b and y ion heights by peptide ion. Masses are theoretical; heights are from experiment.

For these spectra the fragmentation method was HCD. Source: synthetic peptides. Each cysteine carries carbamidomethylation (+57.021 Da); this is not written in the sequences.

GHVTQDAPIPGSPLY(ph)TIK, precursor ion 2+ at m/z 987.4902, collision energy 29
<peaks>
{1055.517, 100} = y9
{919.463, 53} = b9
{1265.654, 40} = y11
{709.326, 34} = b7
{294.156, 27} = b3
{195.088, 21} = b2
{638.289, 18} = b6
{1336.691, 18} = y12
{814.411, 17} = y6
{1680.824, 10} = y15
{395.204, 9} = b4
{901.443, 9} = y7
{1451.718, 9} = y13
{361.245, 7} = y3
{523.262, 6} = b5
{1160.569, 6} = b12
{958.465, 5} = y8
{147.113, 3} = y1
{604.274, 3} = y4
{806.379, 3} = b8
{1168.601, 2} = y10
{1779.893, 2} = y16
</peaks>

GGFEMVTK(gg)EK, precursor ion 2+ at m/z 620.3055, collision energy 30
<peaks>
{619.341, 100} = y4
{849.450, 88} = y6
{718.409, 83} = y5
{978.492, 37} = y7
{262.119, 35} = b3
{391.161, 29} = b4
{518.293, 28} = y3
{522.202, 17} = b5
{147.113, 15} = y1
{563.284, 15} = y8++
{276.155, 10} = y2
{621.270, 6} = b6
{115.050, 4} = b2
{591.795, 4} = y9++
{489.750, 2} = y7++
{722.318, 2} = b7
{1125.561, 2} = y8
{359.708, 1} = y5++
{964.456, 1} = b8
{1093.498, 1} = b9
</peaks>

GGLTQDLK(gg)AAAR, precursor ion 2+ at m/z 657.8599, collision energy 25
<peaks>
{858.479, 100} = y7
{544.296, 96} = y9++
{986.538, 82} = y8
{630.368, 59} = y5
{600.838, 58} = y10++
{388.230, 56} = y4
{329.182, 40} = b4
{743.452, 40} = y6
{1087.585, 34} = y9
{927.489, 27} = b8
{246.156, 25} = y2
{228.134, 24} = b3
{317.193, 24} = y3
{175.119, 21} = y1
{629.349, 18} = y11++
{998.527, 16} = b9
{493.773, 14} = y8++
{572.267, 14} = b6
{1069.564, 14} = b10
{457.241, 11} = b5
{685.352, 11} = b7
{1140.601, 9} = b11
{535.285, 8} = b10++
</peaks>

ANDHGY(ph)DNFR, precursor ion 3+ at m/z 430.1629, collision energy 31
<peaks>
{175.119, 100} = y1
{851.308, 49} = y6
{494.687, 43} = y7++
{609.222, 26} = y9++
{322.187, 20} = y2
{552.201, 18} = y8++
{436.230, 15} = y3
{495.195, 12} = b5
{551.257, 12} = y4
{186.087, 5} = b2
{794.287, 4} = y5
</peaks>

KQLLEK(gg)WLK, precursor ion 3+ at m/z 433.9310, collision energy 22
<peaks>
{147.113, 100} = y1
{446.276, 69} = y3
{483.329, 57} = b4
{688.414, 54} = y4
{577.340, 52} = b8++
{370.245, 50} = b3
{260.197, 47} = y2
{612.372, 39} = b5
{817.457, 34} = y5
{465.774, 26} = y6++
{520.798, 26} = b7++
{344.711, 24} = y4++
{427.758, 22} = b6++
{522.316, 7} = y7++
{586.345, 7} = y8++
{854.509, 6} = b6
{930.541, 6} = y6
</peaks>

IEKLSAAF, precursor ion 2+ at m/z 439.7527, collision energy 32
<peaks>
{166.086, 100} = y1
{636.372, 20} = y6
{237.123, 16} = y2
{765.414, 16} = y7
{371.229, 11} = b3
{243.134, 9} = b2
{642.382, 7} = b6
{713.419, 7} = b7
{484.313, 5} = b4
{395.193, 2} = y4
</peaks>

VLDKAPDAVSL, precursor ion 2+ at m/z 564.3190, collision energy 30
<peaks>
{219.134, 100} = y2
{810.436, 45} = b8
{909.504, 35} = b9
{132.102, 31} = y1
{915.478, 15} = y9
{213.160, 14} = b2
{498.772, 13} = b10++
{527.319, 12} = b5
{405.721, 8} = b8++
{601.319, 6} = y6
{739.398, 6} = b7
{996.536, 6} = b10
{1028.562, 5} = y10
{328.187, 3} = b3
{456.282, 3} = b4
{455.256, 2} = b9++
{800.451, 2} = y8
{318.202, 1} = y3
{370.203, 1} = b7++
{672.356, 1} = y7
</peaks>

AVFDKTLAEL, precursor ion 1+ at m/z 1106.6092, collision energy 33
<peaks>
{662.351, 100} = b6
{171.113, 47} = b2
{561.303, 42} = b5
{433.208, 33} = b4
{775.435, 32} = b7
{846.472, 25} = b8
{674.408, 16} = y6
{318.181, 15} = b3
{975.515, 13} = b9
{789.435, 6} = y7
{936.504, 5} = y8
{332.182, 3} = y3
{546.313, 2} = y5
</peaks>

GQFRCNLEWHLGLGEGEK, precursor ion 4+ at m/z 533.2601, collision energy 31
<peaks>
{689.346, 100} = y7
{648.984, 98} = y16+++
{802.430, 60} = y8
{186.087, 42} = b2
{470.248, 40} = y9++
{563.288, 33} = y10++
{333.177, 32} = y3
{147.113, 27} = y1
{519.241, 22} = y5
{627.809, 22} = y11++
{939.489, 21} = y9
{821.388, 17} = y14++
{632.325, 14} = y6
{763.330, 13} = b6
{684.351, 11} = y12++
{599.962, 10} = y15+++
{462.219, 7} = y4
{489.257, 3} = b4
{245.132, 2} = b4++
</peaks>